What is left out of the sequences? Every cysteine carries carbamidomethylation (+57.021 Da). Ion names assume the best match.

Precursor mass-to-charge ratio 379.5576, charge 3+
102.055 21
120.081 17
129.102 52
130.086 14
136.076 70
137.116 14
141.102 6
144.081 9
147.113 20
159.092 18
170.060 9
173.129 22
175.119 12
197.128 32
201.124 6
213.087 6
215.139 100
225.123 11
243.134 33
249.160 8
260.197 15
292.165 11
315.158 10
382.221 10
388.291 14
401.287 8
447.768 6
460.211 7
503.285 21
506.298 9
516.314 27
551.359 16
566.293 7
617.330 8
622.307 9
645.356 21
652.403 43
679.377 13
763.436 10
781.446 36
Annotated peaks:
a2: 215.139
imm Y: 136.076
y1-H2O: 129.102
y5: 652.403
y6: 781.446
b2: 243.134
y8-H2O(2+): 503.285
imm E: 102.055
y1: 147.113
y4: 551.359
y2: 260.197
y1-NH3: 130.086
y3: 388.291
int YK: 292.165
b2-H2O: 225.123
y6-H2O: 763.436
y6-H2O(2+): 382.221
int TYKL: 506.298
y7(2+): 447.768
Match: IELETYKLK
Assignment confidence: 99%
Mods: none; Formula: C53H89N11O16; Calculated mass: 1135.6489 Da; Error: +1.8 ppm; Explained intensity: 66%; Bonds covered: 7 of 8; Taxon: Homo sapiens; Stretches of unproven order: I1-E2

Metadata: Sample species: Homo sapiens. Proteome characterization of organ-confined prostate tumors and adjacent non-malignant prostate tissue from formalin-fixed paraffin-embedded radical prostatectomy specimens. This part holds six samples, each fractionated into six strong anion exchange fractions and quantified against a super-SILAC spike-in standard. Conditions of this sample: material: prostate tissue, FFPE radical prostatectomy; extract: whole cell protein extract, FASP digest; method: super-SILAC spike-in, SAX fractionation, Q Exactive. The enzyme used for digestion was trypsin. The fragments were produced by HCD.